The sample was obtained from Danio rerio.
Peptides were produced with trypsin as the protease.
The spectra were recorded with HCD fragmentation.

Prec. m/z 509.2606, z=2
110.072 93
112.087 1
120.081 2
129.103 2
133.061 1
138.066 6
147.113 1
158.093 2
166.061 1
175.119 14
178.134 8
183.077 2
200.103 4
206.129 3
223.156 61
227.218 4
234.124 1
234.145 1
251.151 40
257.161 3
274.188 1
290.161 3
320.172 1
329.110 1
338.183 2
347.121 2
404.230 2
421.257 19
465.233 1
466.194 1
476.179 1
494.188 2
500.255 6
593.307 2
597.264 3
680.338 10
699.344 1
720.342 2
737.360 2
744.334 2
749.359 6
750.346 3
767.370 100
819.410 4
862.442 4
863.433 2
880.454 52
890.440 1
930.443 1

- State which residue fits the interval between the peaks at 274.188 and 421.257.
  A residue mass of 147.068, that of phenylalanine (F), matches the observed gap of 147.069.

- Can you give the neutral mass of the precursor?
  In daltons, 1016.507, from (m/z − 1.00728) × 2.

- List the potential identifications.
  HLSSGDFVR
Probability: 0.99

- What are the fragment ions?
  * 110.07 = immonium H
* 112.09 = immonium R-NH3
* 120.08 = immonium F
* 158.09 = y1-NH3
* 175.12 = y1
* 223.16 = a2
* 251.15 = b2
* 257.16 = y2-NH3
* 274.19 = y2
* 320.17 = b3-H2O
* 338.18 = b3
* 347.12 = SSGD internal
* 404.23 = y3-NH3
* 421.26 = y3
* 500.26 = p-H2O++
* 593.31 = y5
* 597.26 = b6
* 680.34 = y6
* 744.33 = b7
* 749.36 = y7-H2O
* 750.35 = y7-NH3
* 767.37 = y7
* 862.44 = y8-H2O
* 863.43 = y8-NH3
* 880.45 = y8

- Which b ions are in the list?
  b2, b3, b6 and b7.